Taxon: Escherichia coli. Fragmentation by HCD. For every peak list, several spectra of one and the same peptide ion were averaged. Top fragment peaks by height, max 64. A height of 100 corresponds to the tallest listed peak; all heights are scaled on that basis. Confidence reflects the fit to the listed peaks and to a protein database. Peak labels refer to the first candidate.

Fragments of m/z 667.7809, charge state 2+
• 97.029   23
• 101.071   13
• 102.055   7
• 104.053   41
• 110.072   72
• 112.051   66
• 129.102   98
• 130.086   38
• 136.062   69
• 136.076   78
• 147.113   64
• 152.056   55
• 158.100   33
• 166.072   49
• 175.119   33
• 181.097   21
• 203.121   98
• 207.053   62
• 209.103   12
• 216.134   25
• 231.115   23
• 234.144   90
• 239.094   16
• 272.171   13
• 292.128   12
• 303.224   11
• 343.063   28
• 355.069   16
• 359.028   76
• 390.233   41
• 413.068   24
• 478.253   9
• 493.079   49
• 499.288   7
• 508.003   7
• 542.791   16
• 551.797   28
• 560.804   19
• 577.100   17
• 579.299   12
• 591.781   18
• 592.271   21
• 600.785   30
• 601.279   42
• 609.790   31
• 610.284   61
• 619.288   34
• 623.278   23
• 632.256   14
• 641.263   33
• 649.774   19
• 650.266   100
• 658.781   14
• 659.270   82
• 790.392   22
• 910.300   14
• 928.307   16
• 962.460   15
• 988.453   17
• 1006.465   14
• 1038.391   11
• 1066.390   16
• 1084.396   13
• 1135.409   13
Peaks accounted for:
imm(Q) 101.07
imm(E) 102.06
imm(M) 104.05
y(1)-H2O 129.10
y(1)-NH3 130.09
y(1) 147.11
a(2) 203.12
b(2) 231.12
y(4) 478.25
y(5) 579.30
precursor-H2O++ 658.78
precursor-NH3++ 659.27
y(7)-H3PO4 790.39
y(9)-H3PO4 1006.47
Possible peptides:
1. MVDTT(+79.97)QTTTEK	likely, 65%
2. MVDTTQT(+79.97)TTEK	long shot, 15%
3. MVDT(+79.97)TQTTTEK	long shot, 10%